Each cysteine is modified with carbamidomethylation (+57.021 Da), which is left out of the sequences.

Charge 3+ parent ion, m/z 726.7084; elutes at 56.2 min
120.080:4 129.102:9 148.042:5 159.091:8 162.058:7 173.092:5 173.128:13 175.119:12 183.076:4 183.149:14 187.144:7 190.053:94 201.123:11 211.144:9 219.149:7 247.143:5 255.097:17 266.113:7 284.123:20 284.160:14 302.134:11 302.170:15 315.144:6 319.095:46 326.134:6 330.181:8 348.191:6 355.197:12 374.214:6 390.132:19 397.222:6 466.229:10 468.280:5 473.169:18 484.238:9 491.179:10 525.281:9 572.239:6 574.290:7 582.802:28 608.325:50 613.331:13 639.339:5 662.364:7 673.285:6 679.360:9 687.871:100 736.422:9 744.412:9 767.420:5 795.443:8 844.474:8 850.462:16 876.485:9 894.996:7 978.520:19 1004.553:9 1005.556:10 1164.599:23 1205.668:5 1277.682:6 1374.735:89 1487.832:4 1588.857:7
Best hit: (+42.01)-M(+15.99)EATVTIPIWQNKPHGAAR (0.99)
Chemical formula: C96H152N28O28S; Calculated monoisotopic mass: 2177.1052 Da; Explained intensity: 83%; From protein: Mitochondrial fission regulator 1-like (MTFR1L, Q9H019); Order not fixed by the main ion series: P14-H15, G16-A18
Fragment matches: 159.091 (W immonium) | 162.058 (a1) | 173.092 (int(AT)) | 173.128 (int(TV-CO)) | 175.119 (y1) | 183.149 (int(IP-CO)) | 190.053 (b1) | 201.123 (int(TV)) | 211.144 (int(IP)) | 255.097 (b2-CH4SO) | 284.123 (int(EAT-H2O)) | 284.160 (int(TVT-H2O)) | 302.134 (int(EAT)) | 302.170 (int(TVT)) | 315.144 (int(WQ)) | 319.095 (b2) | 326.134 (b3-CH4SO) | 374.214 (y4) | 390.132 (b3) | 397.222 (int(PIW)) | 473.169 (b4-H2O) | 491.179 (b4) | 525.281 (int(PIWQ)) | 572.239 (b5-H2O) | 574.290 (y10-NH3^2) | 582.802 (y10^2) | 608.325 (y6) | 639.339 (y11^2) | 673.285 (b6-H2O) | 679.360 (y12-NH3^2) | 687.871 (y12^2) | 736.422 (y7) | 744.412 (y13^2) | 767.420 (int(PIWQNK)) | 844.474 (y15^2) | 850.462 (y8) | 894.996 (y16^2) | 978.520 (y9) | 1164.599 (y10) | 1277.682 (y11) | 1374.735 (y12) | 1487.832 (y13) | 1588.857 (y14)

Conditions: Taxonomy: Homo sapiens. Sample details: clinical group: histologically normal; time: adult; material: frontal cortex; extract: basic reversed-phase peptide fractionation; method: basic reversed-phase fractionation, LTQ Orbitrap Elite; fraction: 06. Precursor fragmentation: HCD.